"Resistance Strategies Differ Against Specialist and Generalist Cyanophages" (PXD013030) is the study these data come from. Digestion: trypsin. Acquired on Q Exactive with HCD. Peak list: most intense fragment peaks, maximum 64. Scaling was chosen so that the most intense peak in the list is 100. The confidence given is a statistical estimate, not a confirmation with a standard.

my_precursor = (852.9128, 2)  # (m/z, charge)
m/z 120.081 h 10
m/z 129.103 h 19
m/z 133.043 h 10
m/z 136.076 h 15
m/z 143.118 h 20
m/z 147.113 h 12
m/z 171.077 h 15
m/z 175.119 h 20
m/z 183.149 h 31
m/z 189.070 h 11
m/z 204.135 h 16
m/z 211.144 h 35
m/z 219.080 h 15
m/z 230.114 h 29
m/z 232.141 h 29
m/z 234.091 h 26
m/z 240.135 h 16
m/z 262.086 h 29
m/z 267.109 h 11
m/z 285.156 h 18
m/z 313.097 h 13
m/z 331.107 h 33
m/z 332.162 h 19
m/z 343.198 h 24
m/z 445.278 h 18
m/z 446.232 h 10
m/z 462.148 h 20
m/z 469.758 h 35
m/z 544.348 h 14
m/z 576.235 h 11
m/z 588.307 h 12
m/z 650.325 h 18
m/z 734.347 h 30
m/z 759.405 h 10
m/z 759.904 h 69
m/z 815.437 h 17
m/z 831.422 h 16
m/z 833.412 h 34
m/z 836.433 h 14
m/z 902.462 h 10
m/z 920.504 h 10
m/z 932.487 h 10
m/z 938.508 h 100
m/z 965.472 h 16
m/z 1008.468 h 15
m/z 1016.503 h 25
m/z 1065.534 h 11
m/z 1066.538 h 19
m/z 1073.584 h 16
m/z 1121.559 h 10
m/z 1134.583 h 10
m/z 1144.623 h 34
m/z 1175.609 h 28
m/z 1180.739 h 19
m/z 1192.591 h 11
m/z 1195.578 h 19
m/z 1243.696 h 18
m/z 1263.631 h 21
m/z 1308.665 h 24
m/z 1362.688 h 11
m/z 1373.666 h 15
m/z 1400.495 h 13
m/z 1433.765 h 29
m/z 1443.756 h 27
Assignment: M[+15.9949]AIDEINAAGGVEVDGK 90%
Elemental formula: C70H117N19O28S; Precursor error: +4.4 ppm; Matched intensity: 12%; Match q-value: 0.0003; Observed mass: 1703.811 Da
Peak labels: 1016.503 -> y11; 129.103 -> y1-H2O; 332.162 -> b3; 831.422 -> y9; 204.135 -> y2; 1373.666 -> y14; 219.080 -> b2; 147.113 -> y1; 576.235 -> b5; 902.462 -> y10